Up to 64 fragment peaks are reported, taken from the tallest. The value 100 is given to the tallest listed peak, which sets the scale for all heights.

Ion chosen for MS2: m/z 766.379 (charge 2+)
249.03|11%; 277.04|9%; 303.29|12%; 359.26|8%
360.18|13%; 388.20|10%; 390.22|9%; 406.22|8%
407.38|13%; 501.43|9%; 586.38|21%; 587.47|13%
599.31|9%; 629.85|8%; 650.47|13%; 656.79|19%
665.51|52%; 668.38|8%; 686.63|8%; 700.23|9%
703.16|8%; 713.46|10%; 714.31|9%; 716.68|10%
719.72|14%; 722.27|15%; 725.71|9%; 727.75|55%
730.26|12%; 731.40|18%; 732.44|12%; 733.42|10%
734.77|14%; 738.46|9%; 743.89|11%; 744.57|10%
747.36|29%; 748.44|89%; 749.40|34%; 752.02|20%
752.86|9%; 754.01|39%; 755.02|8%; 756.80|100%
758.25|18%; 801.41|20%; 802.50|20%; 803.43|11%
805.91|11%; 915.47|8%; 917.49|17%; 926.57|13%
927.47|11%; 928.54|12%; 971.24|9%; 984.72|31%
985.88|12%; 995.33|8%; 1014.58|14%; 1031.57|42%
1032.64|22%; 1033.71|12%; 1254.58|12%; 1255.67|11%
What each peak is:
y3 390.22
y6 731.40
y7 917.49
y8 1031.57
y10^2 629.85
y11^2 665.51
b4 388.20
b5 501.43
b7 801.41
b8 915.47
y5-H2O 599.31
y6-H2O 713.46
y8-NH3 1014.58
a4 360.18
y8 M+1 1032.64
Proposed peptides:
1. SDANINWNNLKDK (confident, 99%)
Mods: none
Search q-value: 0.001
Neutral mass: 1530.743 Da
Termini: one end was not made by the enzyme
Order taken from the database: S1-D2, N9-L10, K11-K13

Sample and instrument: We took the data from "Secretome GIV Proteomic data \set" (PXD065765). Organism of origin: Grouper iridovirus. Sample details: strain: grouper kidney (GK) cell line; material: culture supernatant (secretome); treatment: Grouper iridovirus infection; dose: MOI 0.1; time: 24 hours post infection; extract: 0.1 µm filtered, 3 kDa concentrated supernatant proteins. Digest: trypsin. The mass spectrometer used was LTQ Orbitrap Velos, with CID as the fragmentation method. Fragment tolerance: 0.5 m/z.